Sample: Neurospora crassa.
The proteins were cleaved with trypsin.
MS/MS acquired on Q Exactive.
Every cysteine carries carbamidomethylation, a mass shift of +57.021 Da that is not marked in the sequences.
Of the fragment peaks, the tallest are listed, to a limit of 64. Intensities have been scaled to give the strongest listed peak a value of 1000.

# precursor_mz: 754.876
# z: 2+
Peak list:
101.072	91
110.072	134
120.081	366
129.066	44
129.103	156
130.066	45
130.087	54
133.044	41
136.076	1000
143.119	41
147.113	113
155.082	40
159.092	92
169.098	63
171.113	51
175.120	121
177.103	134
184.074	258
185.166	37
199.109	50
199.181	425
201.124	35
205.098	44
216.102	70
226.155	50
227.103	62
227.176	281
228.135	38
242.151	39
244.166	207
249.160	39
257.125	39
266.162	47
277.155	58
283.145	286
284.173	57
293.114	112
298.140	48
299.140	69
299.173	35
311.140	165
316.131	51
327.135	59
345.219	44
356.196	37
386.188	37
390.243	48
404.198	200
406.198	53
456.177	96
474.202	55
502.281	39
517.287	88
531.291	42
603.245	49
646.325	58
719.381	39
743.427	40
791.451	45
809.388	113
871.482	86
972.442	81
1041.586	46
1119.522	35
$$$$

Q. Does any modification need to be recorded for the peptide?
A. No modification to report.

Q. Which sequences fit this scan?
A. LLYFYYEICPK, very strong

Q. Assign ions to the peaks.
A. 147.113 [y(1)], 244.166 [y(2)], 404.198 [y(3)], 517.287 [y(4)], 646.325 [y(5)], 809.388 [y(6)], 1119.522 [y(8)], 227.176 [b(2)], 390.243 [b(3)], 129.103 [y(1)-H2O], 130.087 [y(1)-NH3], 226.155 [y(2)-H2O], 386.188 [y(3)-H2O], 199.181 [a(2)], 249.160 [internal LY-CO], 277.155 [internal LY], 283.145 [internal YF-CO], 293.114 [internal YE], 299.140 [internal YY-CO], 311.140 [internal YF], 327.135 [internal YY], 406.198 [internal YEI], 456.177 [internal YYE], 474.202 [internal YFY], 603.245 [internal FYYE], 120.081 [immonium F], 133.044 [immonium C(cam)], 136.076 [immonium Y]